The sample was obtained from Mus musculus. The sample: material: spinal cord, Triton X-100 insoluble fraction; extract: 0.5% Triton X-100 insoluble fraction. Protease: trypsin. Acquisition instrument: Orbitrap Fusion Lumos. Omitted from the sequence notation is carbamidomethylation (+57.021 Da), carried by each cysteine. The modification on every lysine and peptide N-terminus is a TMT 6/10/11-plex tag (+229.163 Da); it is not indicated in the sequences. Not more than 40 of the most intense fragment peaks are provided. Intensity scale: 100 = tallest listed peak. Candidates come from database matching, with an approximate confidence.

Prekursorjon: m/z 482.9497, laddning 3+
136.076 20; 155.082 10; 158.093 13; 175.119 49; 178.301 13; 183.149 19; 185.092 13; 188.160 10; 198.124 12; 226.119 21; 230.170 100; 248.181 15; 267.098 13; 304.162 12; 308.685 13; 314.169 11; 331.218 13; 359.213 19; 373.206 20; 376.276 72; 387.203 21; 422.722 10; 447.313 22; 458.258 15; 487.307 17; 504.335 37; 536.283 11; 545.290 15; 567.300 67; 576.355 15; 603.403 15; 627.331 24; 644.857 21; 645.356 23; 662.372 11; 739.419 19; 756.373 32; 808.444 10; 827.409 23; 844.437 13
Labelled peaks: 376.276 [y1], 504.335 [y2], 603.403 [y3], 359.213 [b1], 387.203 [b4^2+], 844.437 [b5], 422.722 [b5^2+], 536.283 [b7^2+], 487.307 [y2-NH3], 627.331 [b3-NH3], 314.169 [b3-NH3^2+], 756.373 [b4-NH3], 827.409 [b5-NH3], 331.218 [a1], 230.170 [intact tag]
Peptide: EREEAVQK
Conf.: 99%
Matched intensity: 47% | Cleavages seen: 5 of 7 | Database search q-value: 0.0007 | Observed mass: 1445.827 Da | Stretches of unproven order: R2-E4